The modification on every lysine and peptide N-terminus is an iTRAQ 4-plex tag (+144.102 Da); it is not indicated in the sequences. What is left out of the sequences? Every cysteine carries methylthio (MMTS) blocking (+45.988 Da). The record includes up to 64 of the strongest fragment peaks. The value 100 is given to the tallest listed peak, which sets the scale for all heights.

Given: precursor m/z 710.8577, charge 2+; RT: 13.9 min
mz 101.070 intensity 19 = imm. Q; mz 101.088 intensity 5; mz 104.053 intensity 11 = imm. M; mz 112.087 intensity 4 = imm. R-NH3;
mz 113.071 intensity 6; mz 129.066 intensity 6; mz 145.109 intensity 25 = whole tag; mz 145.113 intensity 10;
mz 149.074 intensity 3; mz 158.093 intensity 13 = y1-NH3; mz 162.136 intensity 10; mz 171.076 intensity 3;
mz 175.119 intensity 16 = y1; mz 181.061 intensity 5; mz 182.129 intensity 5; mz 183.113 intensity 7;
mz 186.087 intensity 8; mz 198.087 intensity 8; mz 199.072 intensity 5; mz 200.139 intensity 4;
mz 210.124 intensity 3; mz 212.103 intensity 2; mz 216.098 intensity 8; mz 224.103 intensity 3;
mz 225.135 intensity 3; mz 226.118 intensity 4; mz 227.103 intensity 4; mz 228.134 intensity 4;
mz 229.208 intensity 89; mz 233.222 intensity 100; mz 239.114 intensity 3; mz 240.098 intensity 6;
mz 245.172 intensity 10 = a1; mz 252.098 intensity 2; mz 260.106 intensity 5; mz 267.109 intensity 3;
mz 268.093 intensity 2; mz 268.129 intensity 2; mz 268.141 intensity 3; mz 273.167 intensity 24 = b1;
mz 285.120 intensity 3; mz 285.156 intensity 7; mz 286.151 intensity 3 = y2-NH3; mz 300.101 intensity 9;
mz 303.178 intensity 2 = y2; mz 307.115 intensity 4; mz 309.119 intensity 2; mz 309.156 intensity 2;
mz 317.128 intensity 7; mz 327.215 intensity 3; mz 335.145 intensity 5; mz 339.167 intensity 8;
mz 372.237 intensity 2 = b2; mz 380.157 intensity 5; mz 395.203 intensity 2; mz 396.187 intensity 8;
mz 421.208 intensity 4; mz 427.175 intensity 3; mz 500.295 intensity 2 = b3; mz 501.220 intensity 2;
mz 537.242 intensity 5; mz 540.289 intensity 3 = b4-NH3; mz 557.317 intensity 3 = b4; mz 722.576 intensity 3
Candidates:
1. QVQGMQSSQQR, probability 99%
Mods: only the fixed ones
Molecular formula: C53[13C]3H97N20[15N]O20S
Intensity explained: 25%
Cleavages seen: 6 of 10
Observed mass: 1419.701 Da
Stretches of unproven order: M5-Q9

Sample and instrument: The sample comes from Mus musculus. Experimental condition: strain: 129S1 background; material: striatal synaptosomes; itraq channels: wild type and Igf2 enhancer knockout striatum pools. Proteins were subjected to digestion with trypsin. The mass spectrometer used for acquisition was Q Exactive.